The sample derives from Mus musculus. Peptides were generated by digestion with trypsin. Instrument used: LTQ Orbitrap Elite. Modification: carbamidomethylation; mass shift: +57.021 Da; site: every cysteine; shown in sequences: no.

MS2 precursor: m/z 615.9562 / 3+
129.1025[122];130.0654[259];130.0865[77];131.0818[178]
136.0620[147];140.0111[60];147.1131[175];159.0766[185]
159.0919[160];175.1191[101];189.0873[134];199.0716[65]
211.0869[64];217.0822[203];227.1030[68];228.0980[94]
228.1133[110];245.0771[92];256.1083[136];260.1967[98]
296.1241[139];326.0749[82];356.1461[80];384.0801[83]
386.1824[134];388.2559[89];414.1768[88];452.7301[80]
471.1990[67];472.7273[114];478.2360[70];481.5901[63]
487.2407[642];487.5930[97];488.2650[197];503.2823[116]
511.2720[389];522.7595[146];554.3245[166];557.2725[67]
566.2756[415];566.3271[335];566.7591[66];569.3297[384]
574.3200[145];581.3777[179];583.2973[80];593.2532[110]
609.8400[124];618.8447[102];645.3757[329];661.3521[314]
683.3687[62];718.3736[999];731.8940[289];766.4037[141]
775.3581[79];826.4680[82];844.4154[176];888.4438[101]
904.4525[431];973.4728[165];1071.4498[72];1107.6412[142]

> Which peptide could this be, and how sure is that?
  SES(ph)PEEPALEKPPLDK (very high, 98%)

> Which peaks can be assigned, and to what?
- y1, 147.11
- y5, 569.33
- y7, 826.47
- y10, 1107.64
- y10^2, 554.32
- y11^2, 618.84
- y12^2, 683.37
- y13^2, 731.89
- y13^3, 488.27
- b2, 217.08
- b3, 384.08
- y1-H2O, 129.10
- y1-NH3, 130.09
- y11-H2O^2, 609.84
- y14-H3PO4^2, 766.40
- b2-H2O, 199.07
- a2, 189.09
- parent-H3PO4^3, 583.30
- PEE internal, 356.15